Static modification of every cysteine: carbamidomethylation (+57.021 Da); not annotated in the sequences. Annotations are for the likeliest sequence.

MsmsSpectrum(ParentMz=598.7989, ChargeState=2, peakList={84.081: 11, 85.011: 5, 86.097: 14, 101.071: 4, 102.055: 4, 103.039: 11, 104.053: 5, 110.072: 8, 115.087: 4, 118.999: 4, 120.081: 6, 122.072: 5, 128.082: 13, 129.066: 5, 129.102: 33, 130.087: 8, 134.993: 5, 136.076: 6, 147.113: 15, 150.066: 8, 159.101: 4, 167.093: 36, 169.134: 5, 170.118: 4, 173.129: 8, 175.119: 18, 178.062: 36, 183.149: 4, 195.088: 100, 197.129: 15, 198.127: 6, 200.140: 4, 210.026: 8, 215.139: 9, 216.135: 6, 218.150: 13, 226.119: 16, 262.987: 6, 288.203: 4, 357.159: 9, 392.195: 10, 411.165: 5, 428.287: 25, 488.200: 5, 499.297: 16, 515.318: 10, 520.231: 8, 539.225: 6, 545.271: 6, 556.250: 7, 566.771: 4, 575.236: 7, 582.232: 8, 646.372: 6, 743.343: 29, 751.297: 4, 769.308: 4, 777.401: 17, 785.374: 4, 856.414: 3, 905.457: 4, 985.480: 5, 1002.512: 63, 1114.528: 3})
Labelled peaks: 195.088 b2+ | 1002.512 y9+ | 167.093 a2+ | 129.102 y1-H2O+ | 428.287 y4+ | 777.401 y7+ | 226.119 internal PQ | 147.113 y1+ | 86.097 immonium L/I | 218.150 y2+ | 84.081 immonium K-NH3 | 515.318 y5+ | 357.159 internal PQM | 110.072 immonium H | 130.087 y1-NH3+ | 104.053 immonium M | 985.480 y9-NH3+ | 488.200 internal PQMM | 769.308 b7+ | 905.457 y8+ | 101.071 immonium Q | 751.297 b7-H2O+ | 200.140 y2-H2O+
First choice: GHPQMMSPLAK
ID confidence: very high
Elemental formula: C51H85N15O14S2
Cleavages seen: 7 of 10
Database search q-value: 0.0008
Source protein: Lysine--tRNA ligase, cytoplasmic (KRS1, P15180)
Residues: 467-477
Species: Saccharomyces cerevisiae
Measured neutral mass: 1195.583 Da
Specificity: one end was not made by the enzyme

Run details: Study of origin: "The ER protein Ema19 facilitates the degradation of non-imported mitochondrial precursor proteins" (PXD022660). Species listed for the study: Chlamydomonas reinhardtii and Saccharomyces cerevisiae. Conditions of this sample: material: cell lysate; medium: full medium with 2% glucose; extract: GFP-Trap co-immunoprecipitation, on-bead tryptic digest. For digestion, trypsin was used. Data were collected on Q Exactive HF. Charge deconvolution was applied to those fragments whose charge was readable.